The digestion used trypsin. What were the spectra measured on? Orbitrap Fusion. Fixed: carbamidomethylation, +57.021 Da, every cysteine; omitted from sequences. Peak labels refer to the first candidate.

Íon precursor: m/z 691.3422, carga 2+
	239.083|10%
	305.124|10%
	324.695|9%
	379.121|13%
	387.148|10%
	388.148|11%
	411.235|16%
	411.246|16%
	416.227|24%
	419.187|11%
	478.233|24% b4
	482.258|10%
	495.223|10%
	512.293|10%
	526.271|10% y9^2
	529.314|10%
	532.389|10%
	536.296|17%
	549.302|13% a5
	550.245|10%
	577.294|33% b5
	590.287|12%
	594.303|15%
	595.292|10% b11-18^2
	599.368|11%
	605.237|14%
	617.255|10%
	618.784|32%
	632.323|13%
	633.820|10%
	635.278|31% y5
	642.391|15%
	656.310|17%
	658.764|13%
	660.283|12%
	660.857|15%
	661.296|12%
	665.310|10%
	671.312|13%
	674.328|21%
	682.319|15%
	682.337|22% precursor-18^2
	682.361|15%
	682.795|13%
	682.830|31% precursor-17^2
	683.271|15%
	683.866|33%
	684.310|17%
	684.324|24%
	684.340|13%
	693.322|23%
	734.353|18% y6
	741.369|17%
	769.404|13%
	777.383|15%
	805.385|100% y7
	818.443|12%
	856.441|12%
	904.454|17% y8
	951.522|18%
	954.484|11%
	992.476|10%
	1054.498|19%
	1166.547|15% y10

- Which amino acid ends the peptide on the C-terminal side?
  Arginine [R].

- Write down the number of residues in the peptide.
  The peptide is 12 residues long.

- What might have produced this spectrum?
    SKDFVAVMEEAR (confidence 0.99)

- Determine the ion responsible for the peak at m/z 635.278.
  m/z 635.278 corresponds to y5, i.e. the last 5 residues (MEEAR), charge 1+.

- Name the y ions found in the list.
  y5, y6, y7, y8, y9 and y10.